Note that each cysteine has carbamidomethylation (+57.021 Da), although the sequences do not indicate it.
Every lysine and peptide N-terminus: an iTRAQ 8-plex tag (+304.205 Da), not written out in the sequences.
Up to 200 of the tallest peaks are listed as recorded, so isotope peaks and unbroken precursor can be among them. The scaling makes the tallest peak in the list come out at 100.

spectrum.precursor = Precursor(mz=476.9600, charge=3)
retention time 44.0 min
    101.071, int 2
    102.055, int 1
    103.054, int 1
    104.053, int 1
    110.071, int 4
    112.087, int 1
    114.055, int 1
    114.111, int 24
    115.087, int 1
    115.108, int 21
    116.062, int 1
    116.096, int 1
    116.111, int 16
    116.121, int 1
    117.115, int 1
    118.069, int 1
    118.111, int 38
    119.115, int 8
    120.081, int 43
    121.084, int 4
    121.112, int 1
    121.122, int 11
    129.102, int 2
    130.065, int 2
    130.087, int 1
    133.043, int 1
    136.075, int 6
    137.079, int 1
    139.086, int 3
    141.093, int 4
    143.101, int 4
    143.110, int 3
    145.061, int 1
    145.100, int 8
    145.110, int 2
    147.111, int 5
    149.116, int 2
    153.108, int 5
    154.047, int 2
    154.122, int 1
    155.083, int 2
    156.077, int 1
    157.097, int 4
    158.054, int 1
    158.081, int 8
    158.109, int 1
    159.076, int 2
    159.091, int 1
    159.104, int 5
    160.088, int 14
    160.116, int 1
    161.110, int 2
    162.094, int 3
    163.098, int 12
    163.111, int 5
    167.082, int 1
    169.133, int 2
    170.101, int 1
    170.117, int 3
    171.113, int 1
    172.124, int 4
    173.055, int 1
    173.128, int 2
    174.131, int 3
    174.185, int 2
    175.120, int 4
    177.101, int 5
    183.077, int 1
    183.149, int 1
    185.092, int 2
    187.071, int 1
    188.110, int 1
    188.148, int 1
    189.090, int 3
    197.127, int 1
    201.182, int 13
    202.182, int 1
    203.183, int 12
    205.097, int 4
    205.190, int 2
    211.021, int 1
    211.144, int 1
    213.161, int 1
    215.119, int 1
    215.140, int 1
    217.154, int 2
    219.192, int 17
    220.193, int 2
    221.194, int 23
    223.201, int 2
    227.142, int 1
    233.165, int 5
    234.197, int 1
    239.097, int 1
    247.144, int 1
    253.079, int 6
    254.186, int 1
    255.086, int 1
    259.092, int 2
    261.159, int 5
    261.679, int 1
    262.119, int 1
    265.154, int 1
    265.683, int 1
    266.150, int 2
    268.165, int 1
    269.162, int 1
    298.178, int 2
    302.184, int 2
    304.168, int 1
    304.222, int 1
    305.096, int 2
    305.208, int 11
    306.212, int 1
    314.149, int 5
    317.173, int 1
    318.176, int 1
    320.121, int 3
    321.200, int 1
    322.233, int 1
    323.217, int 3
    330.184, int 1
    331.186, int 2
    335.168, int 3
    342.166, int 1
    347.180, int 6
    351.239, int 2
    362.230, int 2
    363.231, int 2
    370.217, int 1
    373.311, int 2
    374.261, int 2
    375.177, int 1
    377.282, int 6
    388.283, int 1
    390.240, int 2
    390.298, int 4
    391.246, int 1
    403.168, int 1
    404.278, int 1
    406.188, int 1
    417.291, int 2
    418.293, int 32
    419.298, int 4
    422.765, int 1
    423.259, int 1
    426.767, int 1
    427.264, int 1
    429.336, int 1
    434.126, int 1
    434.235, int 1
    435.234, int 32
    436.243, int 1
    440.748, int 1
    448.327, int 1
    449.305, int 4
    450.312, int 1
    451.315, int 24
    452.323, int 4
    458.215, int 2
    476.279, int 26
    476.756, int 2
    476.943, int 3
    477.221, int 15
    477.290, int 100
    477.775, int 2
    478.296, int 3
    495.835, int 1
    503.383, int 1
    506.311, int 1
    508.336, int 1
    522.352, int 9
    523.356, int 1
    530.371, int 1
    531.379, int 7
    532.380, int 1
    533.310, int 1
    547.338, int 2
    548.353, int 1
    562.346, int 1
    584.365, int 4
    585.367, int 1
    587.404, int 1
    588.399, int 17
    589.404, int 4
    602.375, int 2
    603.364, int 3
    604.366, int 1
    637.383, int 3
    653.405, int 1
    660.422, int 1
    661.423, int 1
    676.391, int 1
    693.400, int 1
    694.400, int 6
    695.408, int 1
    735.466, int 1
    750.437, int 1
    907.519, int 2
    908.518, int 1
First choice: LLGFGDAK (very high, 99%)
Modifications: only the fixed ones; Chemical formula: C52[13C]14H109N15[15N]2O17; Calculated mass: 1427.8598 Da; Matched intensity: 28%; Bonds covered: 7 of 7; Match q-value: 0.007; Source protein: UPAR/Ly6 domain-containing protein (C7M84_005773, A0A3R7QDZ1); Residues: 56-63; Protein's organism: Penaeus vannamei
Fragment annotation: 451.32 y1, 522.35 y2, 261.68 y2++, 637.38 y3, 694.40 y4, 418.29 b1, 531.38 b2, 588.40 b3, 735.47 b4, 907.52 b6, 676.39 y4-H2O, 440.75 y6-H2O++, 390.30 a1, 503.38 a2, 262.12 GFG internal, 320.12 FGD internal, 114.11 tag reporter, 115.11 tag reporter, 116.11 tag reporter, 116.12 tag reporter, 117.12 tag reporter, 118.11 tag reporter, 119.12 tag reporter, 121.11 tag reporter, 121.12 tag reporter, 419.30 b1 M+1, 523.36 y2 M+1, 532.38 b2 M+1, 589.40 b3 M+1, 695.41 y4 M+1, 908.52 b6 M+1

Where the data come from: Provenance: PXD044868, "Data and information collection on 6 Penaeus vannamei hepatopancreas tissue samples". The sample analysed here came from Penaeus vannamei. Conditions of this sample: material: hepatopancreas; treatment: white spot syndrome virus infection; time: 12 h post infection. Digestion was done with trypsin. Data acquired on Q Exactive HF.